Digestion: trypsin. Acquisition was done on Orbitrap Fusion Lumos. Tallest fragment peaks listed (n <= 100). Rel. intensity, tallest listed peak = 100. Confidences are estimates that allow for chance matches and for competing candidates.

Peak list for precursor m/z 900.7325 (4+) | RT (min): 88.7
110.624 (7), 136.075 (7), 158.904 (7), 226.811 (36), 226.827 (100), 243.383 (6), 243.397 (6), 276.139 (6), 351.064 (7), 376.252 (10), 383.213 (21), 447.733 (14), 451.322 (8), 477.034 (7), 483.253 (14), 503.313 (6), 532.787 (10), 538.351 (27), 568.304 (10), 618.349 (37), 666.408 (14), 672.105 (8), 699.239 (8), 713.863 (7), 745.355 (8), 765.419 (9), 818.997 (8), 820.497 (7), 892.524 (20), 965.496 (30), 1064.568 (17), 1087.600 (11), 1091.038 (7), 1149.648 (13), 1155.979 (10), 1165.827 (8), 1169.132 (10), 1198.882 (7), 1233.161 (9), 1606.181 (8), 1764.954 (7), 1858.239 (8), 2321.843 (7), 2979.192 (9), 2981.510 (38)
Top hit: (tmtpro)-AQNFEAVAQYQFDFGLRPSLAYLQSK(tmtpro) (99%)
PTMs: a TMTpro tag on the N-terminus and a TMTpro tag on K26
Mass error: -1.7 ppm
Matched intensity: 34%
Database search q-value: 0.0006
Neutral mass: 3598.901 Da
Order taken from the database: Q2-N3, E5-A6, Q11-D13, G15-L23
Marked peaks: 451.322 y1 | 538.351 y2 | 666.408 y3 | 818.997 y12 2+ | 892.524 y13 2+ | 1087.600 y16 2+ | 1169.132 y17 2+ | 1233.161 y18 2+ | 376.252 b1 | 618.349 b3 | 765.419 b4 | 965.496 b6 | 1064.568 b7 | 136.075 imm Y